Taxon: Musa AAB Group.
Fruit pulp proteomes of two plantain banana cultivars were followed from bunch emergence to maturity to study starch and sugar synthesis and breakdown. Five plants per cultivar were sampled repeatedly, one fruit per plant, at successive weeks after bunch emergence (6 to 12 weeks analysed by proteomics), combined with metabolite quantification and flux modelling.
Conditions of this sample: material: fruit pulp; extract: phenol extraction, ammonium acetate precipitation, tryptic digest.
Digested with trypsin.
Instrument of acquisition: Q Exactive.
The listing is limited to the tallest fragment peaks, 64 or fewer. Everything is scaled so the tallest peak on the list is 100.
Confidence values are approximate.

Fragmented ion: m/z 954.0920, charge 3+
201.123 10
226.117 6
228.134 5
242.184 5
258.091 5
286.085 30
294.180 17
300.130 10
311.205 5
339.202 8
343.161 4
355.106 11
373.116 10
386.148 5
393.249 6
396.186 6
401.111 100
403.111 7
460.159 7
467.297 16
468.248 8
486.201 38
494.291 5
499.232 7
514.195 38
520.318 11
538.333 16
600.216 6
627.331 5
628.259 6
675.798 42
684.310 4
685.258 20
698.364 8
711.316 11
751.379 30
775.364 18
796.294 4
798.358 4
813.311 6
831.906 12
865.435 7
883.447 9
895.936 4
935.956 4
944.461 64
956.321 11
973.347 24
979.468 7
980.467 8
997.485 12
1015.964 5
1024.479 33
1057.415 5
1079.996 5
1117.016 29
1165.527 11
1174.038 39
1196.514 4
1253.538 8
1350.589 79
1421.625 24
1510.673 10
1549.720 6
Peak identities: 294.180 -> y2 +FK, 393.249 -> y3 +V, 494.291 -> y4 +T, 751.379 -> y6 +PC[Carbamidomethyl], 979.468 -> y8 +NN, 1196.514 -> y10 +GC[Carbamidomethyl], 1253.538 -> y11 +G, 1350.589 -> y12 +P, 675.798 -> y12²⁺, 1421.625 -> y13 +A, 711.316 -> y13²⁺, 1549.720 -> y14 +K, 775.364 -> y14²⁺, 831.906 -> y15²⁺ +L, 895.936 -> y17²⁺ +GA, 944.461 -> y18²⁺ +P, 1024.479 -> y19²⁺ +C[Carbamidomethyl], 1117.016 -> y21²⁺ +GQ, 1174.038 -> y22²⁺ +N, 286.085 -> b3 +C[Pyro-carbamidomethyl]AA, 401.111 -> b4 +D, 514.195 -> b5 +I, 685.258 -> b7 +NG, 813.311 -> b8 +Q, 973.347 -> b9 +C[Carbamidomethyl], 1510.673 -> b15, 935.956 -> y18-NH3²⁺, 1015.964 -> y19-NH3²⁺, 1079.996 -> y20-NH3²⁺, 1165.527 -> y22-NH3²⁺, 796.294 -> b8-NH3, 956.321 -> b9-NH3, 258.091 -> a3, 373.116 -> a4, 486.201 -> a5, 201.123 -> int(TV), 226.117 -> int(PGA), 228.134 -> int(IN), 242.184 -> int(LK), 300.130 -> int(NGQ), 339.202 -> int(PGAL), 343.161 -> int(DIN), 386.148 -> int(QC[Carbamidomethyl]P), 460.159 -> int(NGQC[Carbamidomethyl]), 467.297 -> int(PGALK), 538.333 -> int(PGALKA), 600.216 -> int(PGGC[Carbamidomethyl]NN), 980.467 -> y8+i
Hits:
#1 C[Pyro-carbamidomethyl]AADINGQC[Carbamidomethyl]PGALKAPGGC[Carbamidomethyl]NNPC[Carbamidomethyl]TVFK, moderate
Measured neutral mass: 2859.254 Da